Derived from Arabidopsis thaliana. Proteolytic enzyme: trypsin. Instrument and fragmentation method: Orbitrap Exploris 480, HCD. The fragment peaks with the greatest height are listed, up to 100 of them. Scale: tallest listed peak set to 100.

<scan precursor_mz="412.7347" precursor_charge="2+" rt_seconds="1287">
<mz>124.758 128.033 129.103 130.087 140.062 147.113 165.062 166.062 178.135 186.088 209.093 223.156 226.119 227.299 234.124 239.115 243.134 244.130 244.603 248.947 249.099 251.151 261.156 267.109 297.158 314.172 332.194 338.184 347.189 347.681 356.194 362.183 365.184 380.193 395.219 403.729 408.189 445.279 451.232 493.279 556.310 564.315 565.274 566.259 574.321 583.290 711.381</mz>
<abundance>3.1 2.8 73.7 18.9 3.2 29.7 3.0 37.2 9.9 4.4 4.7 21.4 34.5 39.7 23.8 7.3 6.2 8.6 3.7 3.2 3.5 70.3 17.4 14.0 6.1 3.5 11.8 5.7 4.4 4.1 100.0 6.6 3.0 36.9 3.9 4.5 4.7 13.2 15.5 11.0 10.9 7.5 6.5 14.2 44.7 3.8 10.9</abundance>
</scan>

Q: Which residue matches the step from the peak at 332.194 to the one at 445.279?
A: Here the gap is 113.085, a match for leucine or isoleucine (L/I) with its residue mass of 113.084.

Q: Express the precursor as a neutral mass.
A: By the relation M = (m/z − 1.00728) × 2, M is 823.455 Da.

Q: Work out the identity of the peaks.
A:
y1-H2O 129.103
y1-NH3 130.087
y1 147.113
int(AN) 186.088
a2 223.156
int(HE-CO) 239.115
int(EL) 243.134
y2-NH3 244.130
int(HE-H2O) 249.099
b2 251.151
y2 261.156
int(HE) 267.109
int(ELA) 314.172
y3 332.194
y6-H2O^2+ 347.189
y6-NH3^2+ 347.681
y6^2+ 356.194
b3-H2O 362.183
b3 380.193
prec-H2O^2+ 403.729
y4 445.279
int(HELA) 451.232
b4 493.279
y5-H2O 556.310
b5 564.315
y5 574.321
y6 711.381

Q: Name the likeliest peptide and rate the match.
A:
- LHELANK, near certain

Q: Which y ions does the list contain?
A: y1, y2, y3, y4, y5 and y6.

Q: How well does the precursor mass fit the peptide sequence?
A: Using the theoretical m/z of 412.7349, one obtains an error of -0.4 ppm.

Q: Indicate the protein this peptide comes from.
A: Proteasome subunit beta type-5-A (PBE1, O23717), residues 122 to 128; it is shared, with other genes numbering 3.

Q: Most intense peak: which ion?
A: The signal at m/z 356.194 is annotated y6^2+: the last 6 residues (HELANK), charge 2+.